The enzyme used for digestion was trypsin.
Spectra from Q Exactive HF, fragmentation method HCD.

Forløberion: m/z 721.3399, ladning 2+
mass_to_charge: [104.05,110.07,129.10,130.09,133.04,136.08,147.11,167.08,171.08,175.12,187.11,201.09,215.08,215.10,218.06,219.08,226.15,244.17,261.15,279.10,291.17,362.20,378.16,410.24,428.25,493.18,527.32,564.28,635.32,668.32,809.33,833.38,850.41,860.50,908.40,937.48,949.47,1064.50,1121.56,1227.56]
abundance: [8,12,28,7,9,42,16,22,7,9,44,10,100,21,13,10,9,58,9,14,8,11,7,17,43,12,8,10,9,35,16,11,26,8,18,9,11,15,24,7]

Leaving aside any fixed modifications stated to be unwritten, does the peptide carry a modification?
Modifications to report: none.

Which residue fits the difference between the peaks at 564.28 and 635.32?
Taking the difference yields 71.04, in agreement with alanine (A), residue mass 71.04.

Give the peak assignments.
147.11  y1
291.17  y3
362.20  y4
564.28  y6
635.32  y7
850.41  y9
949.47  y10
1064.50  y11
1227.56  y12
215.10  b2
378.16  b3
129.10  y1-H2O
130.09  y1-NH3
833.38  y9-NH3
187.11  a2
104.05  M immonium
136.08  Y immonium

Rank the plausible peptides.
DVYDVQSAAMAGSK
Probability correct: 0.90

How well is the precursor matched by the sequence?
We calculate m/z 721.3350, so the error is +6.8 ppm.

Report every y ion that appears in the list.
y1, y3, y4, y6, y7, y9, y10, y11 and y12.

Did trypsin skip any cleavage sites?
Missed cleavages: none.